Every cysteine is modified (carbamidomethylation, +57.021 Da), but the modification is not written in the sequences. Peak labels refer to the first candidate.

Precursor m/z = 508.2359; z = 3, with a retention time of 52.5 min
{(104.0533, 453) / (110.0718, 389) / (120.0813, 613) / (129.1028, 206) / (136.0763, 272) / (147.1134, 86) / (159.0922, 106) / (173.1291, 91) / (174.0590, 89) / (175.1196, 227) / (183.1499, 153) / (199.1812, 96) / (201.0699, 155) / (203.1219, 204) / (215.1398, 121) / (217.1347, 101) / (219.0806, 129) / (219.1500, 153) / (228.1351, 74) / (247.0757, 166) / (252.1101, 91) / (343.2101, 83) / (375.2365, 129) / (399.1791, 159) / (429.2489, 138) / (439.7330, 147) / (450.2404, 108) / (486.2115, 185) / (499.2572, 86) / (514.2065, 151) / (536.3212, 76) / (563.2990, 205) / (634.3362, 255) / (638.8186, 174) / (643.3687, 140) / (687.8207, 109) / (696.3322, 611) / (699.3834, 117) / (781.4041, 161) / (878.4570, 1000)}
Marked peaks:
- 175.1196: y1+ +R
- 375.2365: y3+ +TV
- 563.2990: y5+ +GM
- 634.3362: y6+ +A
- 781.4041: y7+ +F
- 878.4570: y8+ +P
- 439.7330: y8++
- 638.8186: y11++ +FNH
- 696.3322: y12++ +D
- 247.0757: b2+ +MD
- 499.2572: y9-H2O++
- 687.8207: y12-NH3++
- 219.0806: a2+
- 252.1101: int(NH)
- 399.1791: int(FNH)
- 514.2065: int(DFNH)
- 104.0533: imm. M
- 110.0718: imm. H
- 120.0813: imm. F
Proposed sequence: MDFNHPFAGMTVR
Estimated probability: 0.99
PTMs: none
Calculated mass: 1521.6857 Da
Matched intensity: 66%
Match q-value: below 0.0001
Residues whose order the peaks leave open: F3-H5, G9-M10, T11-V12

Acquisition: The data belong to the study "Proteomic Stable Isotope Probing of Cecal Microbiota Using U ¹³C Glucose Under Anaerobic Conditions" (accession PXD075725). Proteins extracted from anaerobic cultures, FASP trypsin digestion (30 kDa filters), desalted; 1 µg peptides on XSelect CSH C18 nanoLC, 90 min gradient, Orbitrap Fusion DDA, HCD MS2 at 30,000 resolution, 5 m/z isolation window. Sample details: organism: mouse cecal microbiota; treatment: 100% U-13C glucose labelling; medium: deoxygenated M9 medium with 0.3 g/L sodium thioglycolate; setting: anaerobic incubation. Digestion protease: trypsin. Instrument used: Orbitrap Fusion Lumos. Fragmentation used: HCD.